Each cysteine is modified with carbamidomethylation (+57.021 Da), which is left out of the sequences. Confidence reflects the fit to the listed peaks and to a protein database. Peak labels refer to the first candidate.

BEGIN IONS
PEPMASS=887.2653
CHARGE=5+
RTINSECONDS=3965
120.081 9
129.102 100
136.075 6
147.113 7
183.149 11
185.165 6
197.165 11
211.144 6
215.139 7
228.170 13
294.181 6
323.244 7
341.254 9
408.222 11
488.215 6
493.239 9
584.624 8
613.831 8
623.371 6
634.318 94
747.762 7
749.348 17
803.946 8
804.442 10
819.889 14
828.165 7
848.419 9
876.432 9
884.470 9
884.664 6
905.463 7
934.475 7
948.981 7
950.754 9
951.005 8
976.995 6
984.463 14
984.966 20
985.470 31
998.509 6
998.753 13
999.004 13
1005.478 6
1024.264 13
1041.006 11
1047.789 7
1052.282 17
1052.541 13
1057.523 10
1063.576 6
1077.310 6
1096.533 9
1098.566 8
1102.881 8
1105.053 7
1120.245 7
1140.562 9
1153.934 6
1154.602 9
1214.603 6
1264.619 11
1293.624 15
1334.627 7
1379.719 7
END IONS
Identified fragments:
ion	m/z
y1-H2O	129.102
y5	634.318
y8	985.470
y16++ isotope	984.966
y6	749.348
y16++	984.463
y13++	819.889
b2	228.170
y21++	1264.619
y17++	1041.006
y3	408.222
b15++ isotope	804.442
y19++	1140.562
y14++	876.432
F immonium	120.081
y8++	493.239
b3	341.254
y7	848.419
y18-NH3++	1096.533
b15++	803.946
y28+++	1102.881
y10++	613.831
y9	1098.566
y14+++	584.624
y1	147.113
y18++	1105.053
b3-H2O	323.244
internal-LT	215.139
y2	294.181
internal-PENF	488.215
b12-H2O++	623.371
b2-NH3	211.144
Peptide: KVLTSLGDAIKHLDDLKGTFAQLSELHCDKLHVDPENFK, almost certain, 99%
Mods: only the fixed ones | Formula: C197H315N53O61S | Theoretical neutral mass: 4431.2897 Da | Matched intensity: 64% | Protein: Hemoglobin subunit gamma-2 (HBG2, P69892) | Residues: 67-105 | Protein's organism: Homo sapiens | Measured neutral mass: 4431.290 Da | Order taken from the database: K1-V2, T4-K11, H12-D15, L16-G18, T19-F20, S24-E25, H27-D29, P35-E36

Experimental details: Sample: Homo sapiens. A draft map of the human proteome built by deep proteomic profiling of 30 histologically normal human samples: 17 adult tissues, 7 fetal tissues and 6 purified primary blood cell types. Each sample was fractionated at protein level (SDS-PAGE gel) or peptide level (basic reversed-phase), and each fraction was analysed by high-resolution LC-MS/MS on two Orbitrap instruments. Sample conditions: clinical group: histologically normal; time: fetal; material: ovary; extract: basic reversed-phase peptide fractionation; method: basic reversed-phase fractionation, LTQ Orbitrap Elite; fraction: 02. The sample was digested using trypsin. Fragmented by HCD.